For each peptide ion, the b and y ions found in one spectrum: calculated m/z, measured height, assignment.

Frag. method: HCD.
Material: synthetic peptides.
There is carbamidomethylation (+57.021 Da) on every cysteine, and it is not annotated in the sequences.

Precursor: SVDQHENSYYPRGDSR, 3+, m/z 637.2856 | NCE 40
175.119	104	y1
187.108	155	b2
262.151	999	y2
284.130	21	b5(2+)
302.135	66	b3
344.180	26	y6(2+)
425.712	17	y7(2+)
430.193	10	b4
434.199	21	y4
507.244	28	y8(2+)
550.760	214	y9(2+)
567.252	26	b5
607.781	81	y10(2+)
672.302	141	y11(2+)
687.353	17	y6
696.295	20	b6
740.832	89	y12(2+)
804.861	22	y13(2+)
862.375	49	y14(2+)
1013.480	10	y8

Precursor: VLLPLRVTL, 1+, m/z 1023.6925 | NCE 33
213.160	442	b2
326.244	184	b3
423.297	155	b4
488.319	115	y4
692.482	999	b6
698.456	658	y6
791.550	214	b7
811.540	122	y7
892.598	343	b8
924.624	84	y8

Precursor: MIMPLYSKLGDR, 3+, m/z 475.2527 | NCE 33
175.119	151	y1
245.132	295	b2
290.146	9	y2
294.677	14	y5(2+)
338.193	22	y6(2+)
347.167	111	y3
376.172	9	b3
419.725	114	y7(2+)
460.251	168	y4
476.267	142	y8(2+)
524.793	999	y9(2+)
586.309	9	b5
588.346	87	y5
590.313	408	y10(2+)
646.855	18	y11(2+)
675.378	314	y6
836.404	4	b7
838.442	437	y7
951.526	185	y8
1048.579	199	y9

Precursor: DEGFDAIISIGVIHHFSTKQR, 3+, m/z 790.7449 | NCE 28
175.119	171	y1
245.077	345	b2
302.098	367	b3
520.773	113	y8(2+)
655.360	159	y11(2+)
711.902	158	y12(2+)
755.418	616	y13(2+)
811.960	999	y14(2+)
868.502	536	y15(2+)
904.021	463	y16(2+)
961.534	662	y17(2+)
1035.068	140	y18(2+)
1040.538	236	y8
1061.515	118	b10
1063.579	424	y19(2+)

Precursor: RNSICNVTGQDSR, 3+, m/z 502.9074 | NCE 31
175.119	57	y1
236.137	51	b4(2+)
253.122	11	y4(2+)
262.151	273	y2
271.151	26	b2
281.633	8	y5(2+)
316.153	61	b5(2+)
332.156	39	y6(2+)
358.183	76	b3
373.174	24	b6(2+)
377.178	61	y3
422.708	62	b7(2+)
471.267	374	b4
473.232	62	b8(2+)
501.743	6	b9(2+)
505.237	69	y4
562.258	477	y5
565.772	7	b10(2+)
631.298	172	b5
663.306	999	y6
745.341	522	b6
762.374	68	y7
844.409	82	b7
876.417	59	y8
1036.448	7	y9

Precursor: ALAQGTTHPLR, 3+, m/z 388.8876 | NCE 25
175.119	113	y1
185.128	449	b2
193.132	11	y3(2+)
256.166	51	b3
261.661	46	y4(2+)
288.203	22	y2
312.185	47	y5(2+)
362.709	70	y6(2+)
385.256	507	y3
391.219	415	y7(2+)
455.249	172	y8(2+)
490.767	999	y9(2+)
522.315	177	y4
547.309	66	y10(2+)
623.362	153	y5
724.410	86	y6
781.432	650	y7
909.490	11	y8

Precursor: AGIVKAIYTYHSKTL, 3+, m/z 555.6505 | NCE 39
129.066	120	b2
132.102	376	y1
233.150	299	y2
242.150	999	b3
270.679	6	b6(2+)
293.171	189	y5(2+)
341.218	339	b4
361.245	184	y3
374.703	43	y6(2+)
425.227	34	y7(2+)
448.277	221	y4
469.313	149	b5
506.759	34	y8(2+)
540.350	366	b6
563.301	17	y9(2+)
585.336	324	y5
598.819	12	y10(2+)
652.854	11	b12(2+)
653.434	183	b7
662.867	34	y11(2+)
712.401	20	y12(2+)
716.901	7	b13(2+)
748.399	78	y6
816.498	50	b8
849.446	100	y7
917.545	26	b9
1012.510	126	y8
1080.609	13	b10
1125.594	40	y9
1196.631	68	y10
1324.726	8	y11

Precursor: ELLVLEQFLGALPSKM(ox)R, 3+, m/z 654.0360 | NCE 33
175.119	50	y1
243.134	999	b2
317.671	34	y5(2+)
322.154	22	y2
356.218	376	b3
374.213	12	y6(2+)
438.242	36	y8(2+)
455.286	108	b4
494.784	37	y9(2+)
537.281	15	y4
568.318	82	y10(2+)
632.348	136	y11(2+)
634.334	449	y5
696.869	227	y12(2+)
747.418	142	y6
753.411	488	y13(2+)
802.945	232	y14(2+)
818.455	72	y7
825.472	12	b7
859.487	264	y15(2+)
875.477	361	y8
972.540	29	b8
988.561	157	y9
1135.629	100	y10
1263.688	49	y11
1392.730	19	y12

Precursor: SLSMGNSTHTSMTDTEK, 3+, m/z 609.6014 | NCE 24
147.113	6	y1
201.123	158	b2
288.155	37	b3
377.203	9	y3
492.230	4	y4
525.232	6	y9(2+)
575.756	8	y10(2+)
593.278	6	y5
619.272	9	y11(2+)
676.293	21	y12(2+)
704.804	225	y13(2+)
724.318	6	y6
770.324	153	y14(2+)
811.350	7	y7
813.840	999	y15(2+)
870.382	5	y16(2+)
912.398	10	y8
1049.457	10	y9
1150.505	5	y10

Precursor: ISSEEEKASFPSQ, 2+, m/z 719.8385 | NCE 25
147.076	209	y1
201.123	104	b2
234.108	78	y2
288.155	6	b3
331.161	999	y3
417.198	27	b4
437.711	1	b8(2+)
478.230	151	y4
481.227	1	b9(2+)
511.743	3	y9(2+)
546.241	30	b5
554.761	6	b10(2+)
565.262	19	y5
576.264	7	y10(2+)
603.288	23	b11(2+)
619.780	32	y11(2+)
636.299	25	y6
646.804	21	b12(2+)
663.296	21	y12(2+)
675.283	43	b6
764.394	58	y7
803.378	32	b7
874.415	55	b8
893.436	64	y8
961.447	102	b9
1022.479	71	y9
1108.516	367	b10
1151.521	32	y10
1205.568	8	b11
1238.554	90	y11
1292.600	61	b12
1325.586	48	y12

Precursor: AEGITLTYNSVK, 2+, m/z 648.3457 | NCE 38
147.113	139	y1
201.087	886	b2
246.181	92	y2
258.108	999	b3
333.213	195	y3
371.193	29	b4
447.256	265	y4
472.240	29	b5
610.320	316	y5
711.367	523	y6
824.451	289	y7
925.499	630	y8
1038.583	32	y9
1095.604	148	y10